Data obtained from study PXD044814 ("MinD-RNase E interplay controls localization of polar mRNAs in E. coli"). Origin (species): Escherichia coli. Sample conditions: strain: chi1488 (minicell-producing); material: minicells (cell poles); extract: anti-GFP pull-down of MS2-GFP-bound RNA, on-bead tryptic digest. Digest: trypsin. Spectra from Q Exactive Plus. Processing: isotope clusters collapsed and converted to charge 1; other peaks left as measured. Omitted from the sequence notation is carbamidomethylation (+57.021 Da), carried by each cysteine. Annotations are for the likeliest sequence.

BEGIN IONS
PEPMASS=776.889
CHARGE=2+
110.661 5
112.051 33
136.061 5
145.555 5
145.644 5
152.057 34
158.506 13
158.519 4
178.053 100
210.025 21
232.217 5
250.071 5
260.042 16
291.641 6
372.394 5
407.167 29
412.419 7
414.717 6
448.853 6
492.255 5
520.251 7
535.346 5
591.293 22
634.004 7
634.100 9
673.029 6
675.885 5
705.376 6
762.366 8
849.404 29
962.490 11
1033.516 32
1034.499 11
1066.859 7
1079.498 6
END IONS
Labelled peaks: 762.366 -> y(7), 849.404 -> y(8), 962.490 -> y(9), 1033.516 -> y(10), 407.167 -> b(4), 520.251 -> b(5), 591.293 -> b(6), 492.255 -> a(5)
Proposed sequence: [Gln->pyro-Glu]-QASHLALSASETAQR
Assignment confidence: 90%
Cleavages seen: 5 of 14
Observed mass: 1551.763 Da
Residues whose order the peaks leave open: Q1-H4, A9-R15